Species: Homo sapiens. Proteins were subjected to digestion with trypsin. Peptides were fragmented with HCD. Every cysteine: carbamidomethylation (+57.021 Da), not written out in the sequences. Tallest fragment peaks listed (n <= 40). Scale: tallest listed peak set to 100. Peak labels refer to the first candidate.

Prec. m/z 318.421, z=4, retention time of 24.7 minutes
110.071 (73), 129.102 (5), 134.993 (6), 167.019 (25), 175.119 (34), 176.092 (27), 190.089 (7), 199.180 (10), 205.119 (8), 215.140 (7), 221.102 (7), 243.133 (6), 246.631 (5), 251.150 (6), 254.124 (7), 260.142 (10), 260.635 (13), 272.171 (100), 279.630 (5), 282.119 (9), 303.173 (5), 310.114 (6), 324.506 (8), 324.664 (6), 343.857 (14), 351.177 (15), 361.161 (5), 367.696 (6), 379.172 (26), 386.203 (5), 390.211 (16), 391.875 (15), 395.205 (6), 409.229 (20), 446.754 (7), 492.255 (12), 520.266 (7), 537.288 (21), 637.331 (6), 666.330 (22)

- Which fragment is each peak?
  175.119 [y1], 272.171 [y2], 409.229 [y3], 205.119 [y3^2], 537.288 [y4], 666.330 [y5], 390.211 [y6^2], 446.754 [y7^2], 343.857 [y8^3], 391.875 [y10^3], 379.172 [b4], 190.089 [b4^2], 492.255 [b5], 246.631 [b5^2], 303.173 [b6^2], 367.696 [b7^2], 520.266 [y4-NH3], 260.635 [y4-NH3^2], 324.664 [y5-H2O^2], 361.161 [b4-H2O], 351.177 [a4], 215.140 [internal LE-CO], 243.133 [internal LE], 251.150 [internal HL], 282.119 [internal GSH], 395.205 [internal GSHL], 110.071 [Imm-H]

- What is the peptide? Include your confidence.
  PGSHLLEQHPR (confidence 99%)

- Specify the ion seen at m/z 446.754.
  It is y7^2 at m/z 446.754: the last 7 residues (LLEQHPR), charge 2+.

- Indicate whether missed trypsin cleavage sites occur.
  It has none.

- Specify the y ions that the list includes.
  y1, y2, y3, y4, y5, y6, y7, y8 and y10.